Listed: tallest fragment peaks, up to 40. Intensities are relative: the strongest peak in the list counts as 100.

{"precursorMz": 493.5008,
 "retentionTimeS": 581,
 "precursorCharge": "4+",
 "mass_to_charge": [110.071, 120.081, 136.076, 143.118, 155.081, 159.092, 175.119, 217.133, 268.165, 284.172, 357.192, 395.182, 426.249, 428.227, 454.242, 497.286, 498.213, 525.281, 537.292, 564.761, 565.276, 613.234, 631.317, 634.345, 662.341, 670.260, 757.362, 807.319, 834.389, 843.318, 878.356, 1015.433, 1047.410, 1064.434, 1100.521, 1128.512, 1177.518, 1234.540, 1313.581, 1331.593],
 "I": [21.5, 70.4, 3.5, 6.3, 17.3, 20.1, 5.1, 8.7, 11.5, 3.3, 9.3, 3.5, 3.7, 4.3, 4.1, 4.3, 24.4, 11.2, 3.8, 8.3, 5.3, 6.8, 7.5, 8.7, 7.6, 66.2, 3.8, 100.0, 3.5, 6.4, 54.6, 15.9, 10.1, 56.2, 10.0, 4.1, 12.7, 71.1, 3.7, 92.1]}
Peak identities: 284.172 = y2 +HK; 631.317 = y5 +AEF; 1015.433 = b8; 1128.512 = b9 +I; 564.761 = b9++; 1100.521 = a9; 110.071 = imm(H); 120.081 = imm(F)
Rank 1: (+42.01)-ADEKDREEIIVAEFHK
Confidence in the match: 0.85
Runners-up: ADEK(+42.01)DREEIIVAEFHK, 0.05
Elemental formula: C86H135N23O30
Monoisotopic mass: 1969.9745 Da
Explained intensity: 18%
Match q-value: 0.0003
Neutral mass: 1969.974 Da

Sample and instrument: Digested with trypsin. Instrument of acquisition: Orbitrap Fusion Lumos.